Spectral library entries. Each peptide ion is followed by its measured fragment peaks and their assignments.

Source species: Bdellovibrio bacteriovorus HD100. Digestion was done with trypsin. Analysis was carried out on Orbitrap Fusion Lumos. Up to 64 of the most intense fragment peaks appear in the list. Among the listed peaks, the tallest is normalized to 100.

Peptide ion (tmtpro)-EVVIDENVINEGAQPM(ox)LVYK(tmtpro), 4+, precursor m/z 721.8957
186.123 = 6
226.816 = 65
226.832 = 27
229.118 = 12 (internal ID)
230.169 = 4
243.438 = 4
244.092 = 11 (internal EN)
245.077 = 14 (internal DE)
245.095 = 27 (internal PM(ox))
254.149 = 5
294.182 = 4
301.114 = 6 (internal NEG)
305.215 = 5 (tag ion)
341.109 = 7 (internal DEN-H2O)
356.127 = 7
358.180 = 9 (internal PM(ox)L)
359.119 = 9 (internal DEN)
372.150 = 8 (internal NEGA)
373.243 = 9
388.289 = 5
418.298 = 4
429.256 = 4
434.256 = 12 (b1)
451.320 = 46 (y1)
452.260 = 5
457.247 = 5 (internal PM(ox)LV)
472.204 = 7 (internal IDEN)
495.279 = 8
500.206 = 7
504.319 = 5
522.356 = 8
532.318 = 4
533.323 = 32 (b2)
535.814 = 16 (y6++)
552.296 = 6
601.833 = 19
614.383 = 100 (y2)
623.336 = 8
632.394 = 88 (b3)
634.385 = 7
653.400 = 10
713.449 = 26 (y3)
735.422 = 9
745.472 = 45 (b4)
825.043 = 4
826.537 = 14 (y4)
860.503 = 33 (b5)
903.512 = 14
962.461 = 5
989.543 = 16 (b6)
1006.620 = 17 (y6-CH4SO)
1007.624 = 17 (y6-CH4SO M+1)
1070.621 = 14 (y6)
1077.491 = 6
1103.590 = 20 (b7)
1156.065 = 5
1190.582 = 6
1202.662 = 8 (b8)
1240.835 = 5
Conf.: 99%

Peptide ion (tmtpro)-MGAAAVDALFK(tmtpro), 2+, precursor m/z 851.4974
226.816 = 29
226.832 = 13
230.170 = 30
232.176 = 7
271.140 = 4 (internal GAAA)
305.214 = 23 (tag ion)
353.697 = 3
388.289 = 10
403.230 = 5
408.259 = 16 (a1)
428.212 = 3
434.255 = 4
436.255 = 54 (b1)
451.320 = 79 (y1)
470.259 = 3
493.277 = 25 (b2)
533.326 = 5
536.318 = 17 (a3)
564.314 = 52 (b3)
598.388 = 65 (y2)
604.364 = 7
605.367 = 12 (y9++)
607.355 = 8 (a4)
621.367 = 3
635.287 = 4
635.350 = 53 (b4)
676.441 = 4
678.391 = 7 (a5)
699.391 = 3
703.433 = 7
704.436 = 19
706.387 = 77 (b5)
711.471 = 34 (y3)
745.414 = 3
777.461 = 8 (a6)
782.509 = 71 (y4)
805.455 = 50 (b6)
823.518 = 4
842.489 = 7 (parent-H2O++)
897.536 = 47 (y5)
910.518 = 4
920.482 = 100 (b7)
963.524 = 4 (a8)
991.520 = 65 (b8)
996.608 = 21 (y6)
1067.643 = 28 (y7)
1076.608 = 7 (a9)
1104.604 = 56 (b9)
1138.680 = 20 (y8)
1209.711 = 11 (y9)
1223.673 = 5 (a10)
1251.669 = 25 (b10)
1255.715 = 3
1266.736 = 27 (y10)
1269.685 = 4
1389.754 = 3
1397.783 = 11
1469.820 = 4
1472.826 = 14
1527.843 = 4
1539.853 = 4
1540.851 = 56
1542.851 = 42
1546.865 = 50
Conf.: 99%